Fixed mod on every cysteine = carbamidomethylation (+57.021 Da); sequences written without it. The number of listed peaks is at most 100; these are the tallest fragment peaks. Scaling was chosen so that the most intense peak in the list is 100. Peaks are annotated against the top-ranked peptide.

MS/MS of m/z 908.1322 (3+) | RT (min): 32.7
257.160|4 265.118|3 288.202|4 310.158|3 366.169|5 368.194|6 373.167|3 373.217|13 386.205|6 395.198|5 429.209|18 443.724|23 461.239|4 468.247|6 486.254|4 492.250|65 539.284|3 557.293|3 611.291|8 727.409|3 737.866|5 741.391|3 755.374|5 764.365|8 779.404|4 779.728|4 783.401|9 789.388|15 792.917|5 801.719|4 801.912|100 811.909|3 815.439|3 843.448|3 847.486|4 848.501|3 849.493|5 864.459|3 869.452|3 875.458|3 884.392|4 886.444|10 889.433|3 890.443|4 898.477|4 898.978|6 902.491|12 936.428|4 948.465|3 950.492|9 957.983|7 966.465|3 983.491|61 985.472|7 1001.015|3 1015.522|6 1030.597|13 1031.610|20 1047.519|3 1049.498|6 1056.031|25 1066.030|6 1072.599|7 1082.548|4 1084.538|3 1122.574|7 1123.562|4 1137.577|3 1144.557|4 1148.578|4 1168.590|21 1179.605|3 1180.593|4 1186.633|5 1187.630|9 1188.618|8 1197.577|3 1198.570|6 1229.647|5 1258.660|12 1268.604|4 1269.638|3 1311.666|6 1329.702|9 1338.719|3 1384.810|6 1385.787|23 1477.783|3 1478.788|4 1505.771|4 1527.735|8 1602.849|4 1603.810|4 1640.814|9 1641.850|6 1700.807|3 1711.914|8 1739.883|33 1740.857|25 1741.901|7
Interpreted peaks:
- 492.250: y9^2+
- 983.491: y9
- 1739.883: b15
- 443.724: y8^2+
- 789.388: y7
- 373.217: y3
- 886.444: y8
- 1640.814: b14
- 764.365: b13^2+
- 1527.735: b13
- 1122.574: y20^2+
- 1066.030: y19^2+
- 755.374: b13-H2O^2+
- 366.169: b3
- 395.198: y7^2+
- 1229.647: y22^2+
- 461.239: b4-H2O
- 1082.548: y10
- 966.465: y9-NH3
- 811.909: b14-H2O^2+
- 265.118: b2
Match: TYTLLTGYVRDEDLVPPPGFDPTR
Reliability: 90%
Modified residues: none
Elemental formula: C124H188N30O39
Calculated mass: 2721.3650 Da
Explained intensity: 33%
Cleavages seen: 10 of 23
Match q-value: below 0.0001
From protein: Polyketide synthase type I (MXAN_3462, Q1D6R4)
Position in protein: 595-618
Observed mass: 2721.375 Da
Residues the ladder does not order: T1-Y2, T6-D13, P18-D21, P22-R24

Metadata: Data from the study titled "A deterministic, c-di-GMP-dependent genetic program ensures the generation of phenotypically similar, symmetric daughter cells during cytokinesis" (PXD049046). Source species: Myxococcus xanthus. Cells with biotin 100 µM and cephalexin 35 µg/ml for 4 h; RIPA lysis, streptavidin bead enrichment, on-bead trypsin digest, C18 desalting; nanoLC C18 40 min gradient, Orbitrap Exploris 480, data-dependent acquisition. Sample conditions: material: cells; treatment: biotin 100 µM and cephalexin 35 µg/ml; time: 4 h; medium: 1% CTT liquid medium; extract: streptavidin enrichment of biotinylated proteins, on-bead tryptic digest. The peptides come from proteins digested with trypsin. The spectra come from Orbitrap Exploris 480, and fragmentation was by HCD.